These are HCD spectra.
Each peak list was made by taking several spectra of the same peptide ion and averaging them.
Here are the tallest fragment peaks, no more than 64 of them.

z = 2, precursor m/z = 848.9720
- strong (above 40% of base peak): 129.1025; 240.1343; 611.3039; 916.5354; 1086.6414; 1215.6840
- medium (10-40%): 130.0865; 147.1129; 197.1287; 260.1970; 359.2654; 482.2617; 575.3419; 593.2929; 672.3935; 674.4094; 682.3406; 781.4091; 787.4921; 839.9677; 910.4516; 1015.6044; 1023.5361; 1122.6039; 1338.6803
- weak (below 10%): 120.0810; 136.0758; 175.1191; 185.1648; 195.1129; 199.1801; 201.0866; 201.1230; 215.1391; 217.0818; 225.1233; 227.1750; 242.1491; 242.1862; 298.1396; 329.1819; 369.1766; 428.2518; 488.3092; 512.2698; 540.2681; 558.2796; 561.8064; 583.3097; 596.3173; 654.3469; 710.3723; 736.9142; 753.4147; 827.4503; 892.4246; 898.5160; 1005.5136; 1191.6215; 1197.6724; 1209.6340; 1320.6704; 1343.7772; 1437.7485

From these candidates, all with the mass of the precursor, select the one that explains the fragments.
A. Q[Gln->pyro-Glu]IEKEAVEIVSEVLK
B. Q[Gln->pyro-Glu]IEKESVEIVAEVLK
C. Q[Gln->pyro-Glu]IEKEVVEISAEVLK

Chosen: A (Q[Gln->pyro-Glu]IEKEAVEIVSEVLK). Number of matched b and y ions: 27 for A, 15 for B and 16 for C.

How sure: confident, 99%
Assigned peaks: y1 (147.11) | y2 (260.20) | y3 (359.27) | y4 (488.31) | y5 (575.34) | y6 (674.41) | y7 (787.49) | y8 (916.54) | y9 (1015.60) | y10 (1086.64) | y11 (1215.68) | y12 (1343.78) | y12^2 (672.39) | y13^2 (736.91) | b2 (225.12) | b4 (482.26) | b5 (611.30) | b6 (682.34) | b7 (781.41) | b8 (910.45) | b9 (1023.54) | b9^2 (512.27) | b10 (1122.60) | b10^2 (561.81) | b11 (1209.63) | b12 (1338.68) | b13 (1437.75) | y1-H2O (129.10) | y1-NH3 (130.09) | y2-H2O (242.19) | y11-H2O (1197.67) | b5-H2O (593.29) | b11-H2O (1191.62) | b11-H2O^2 (596.32) | b12-H2O (1320.67) | b13-H2O^2 (710.37) | a2 (197.13) | a5 (583.31) | a6 (654.35) | a7 (753.41) | p-H2O^2 (839.97) | int EA (201.09) | int SE (217.08) | int KEA (329.18) | int KEAV (428.25)